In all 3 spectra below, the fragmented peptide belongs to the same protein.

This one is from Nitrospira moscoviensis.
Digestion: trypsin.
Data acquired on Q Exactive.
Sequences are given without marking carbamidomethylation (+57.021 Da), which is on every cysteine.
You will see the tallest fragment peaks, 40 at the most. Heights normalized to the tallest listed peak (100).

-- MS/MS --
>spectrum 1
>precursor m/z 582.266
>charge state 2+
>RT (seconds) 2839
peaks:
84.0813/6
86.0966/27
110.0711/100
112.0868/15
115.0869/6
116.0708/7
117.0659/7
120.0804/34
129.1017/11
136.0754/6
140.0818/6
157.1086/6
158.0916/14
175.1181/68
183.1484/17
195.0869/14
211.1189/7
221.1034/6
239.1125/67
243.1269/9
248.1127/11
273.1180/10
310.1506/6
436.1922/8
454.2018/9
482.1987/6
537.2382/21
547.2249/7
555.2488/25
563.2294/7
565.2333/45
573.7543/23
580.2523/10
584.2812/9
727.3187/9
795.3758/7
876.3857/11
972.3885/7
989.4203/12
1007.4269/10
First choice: RMYEFFDR, 0.99
What each peak is: y1+ at 175.1181, y4+ at 584.2812, y6+ at 876.3857, y7+ at 1007.4269, b4+ at 580.2523, b5+ at 727.3187, b7+ at 989.4203, y1-H2O+ at 157.1086, y1-NH3+ at 158.0916, y2-NH3+ at 273.1180, b4-NH3+ at 563.2294, b7-NH3+ at 972.3885, p-NH3++ at 573.7543, R-NH3 immonium at 112.0868, F immonium at 120.0804, Y immonium at 136.0754

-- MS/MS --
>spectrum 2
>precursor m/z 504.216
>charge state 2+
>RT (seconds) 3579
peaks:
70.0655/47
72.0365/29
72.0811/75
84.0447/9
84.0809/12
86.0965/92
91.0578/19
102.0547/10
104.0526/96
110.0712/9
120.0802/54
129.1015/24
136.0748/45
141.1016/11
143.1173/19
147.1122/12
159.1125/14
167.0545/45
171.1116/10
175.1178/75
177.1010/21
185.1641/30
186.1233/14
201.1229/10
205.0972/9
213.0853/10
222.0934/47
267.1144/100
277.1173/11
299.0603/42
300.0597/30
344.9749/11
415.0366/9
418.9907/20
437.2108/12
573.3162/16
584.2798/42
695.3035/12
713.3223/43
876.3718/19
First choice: MYEFFDR, 0.99
What each peak is: y1+ at 175.1178, y3+ at 437.2108, y4+ at 584.2798, y5+ at 713.3223, y5-H2O+ at 695.3035, a2+ at 267.1144, EF internal at 277.1173, E-H2O immonium at 84.0447, E immonium at 102.0547, M immonium at 104.0526, F immonium at 120.0802, Y immonium at 136.0748

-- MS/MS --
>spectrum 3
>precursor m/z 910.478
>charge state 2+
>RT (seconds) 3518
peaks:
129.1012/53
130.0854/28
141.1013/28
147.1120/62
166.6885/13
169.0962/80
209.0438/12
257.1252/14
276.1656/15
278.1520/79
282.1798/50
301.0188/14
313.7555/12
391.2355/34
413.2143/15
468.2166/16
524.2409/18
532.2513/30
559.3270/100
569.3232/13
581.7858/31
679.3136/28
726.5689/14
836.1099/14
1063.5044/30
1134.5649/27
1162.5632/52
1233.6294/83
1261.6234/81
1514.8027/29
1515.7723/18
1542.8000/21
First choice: LRDMYQQQVVPALMK, 0.99
What each peak is: y1+ at 147.1120, y2+ at 278.1520, y3+ at 391.2355, y5+ at 559.3270, b5+ at 679.3136, b7++ at 468.2166, b8+ at 1063.5044, b8++ at 532.2513, b9+ at 1162.5632, b9++ at 581.7858, b10+ at 1261.6234, b13+ at 1542.8000, y1-H2O+ at 129.1012, y1-NH3+ at 130.0854, a9+ at 1134.5649, a10+ at 1233.6294, a13+ at 1514.8027, PA-CO internal at 141.1013, PA internal at 169.0962, QQ internal at 257.1252, PAL internal at 282.1798

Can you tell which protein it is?
Large ribosomal subunit protein uL5 (rplE, A0A0K2G9J7).

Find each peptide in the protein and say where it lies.
LRDMYQQQVVPALMK (40-54), RMYEFFDR (131-138), MYEFFDR (132-138).

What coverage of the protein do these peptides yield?
Of the 215 residues in the protein, the peptides cover 23, or 11%.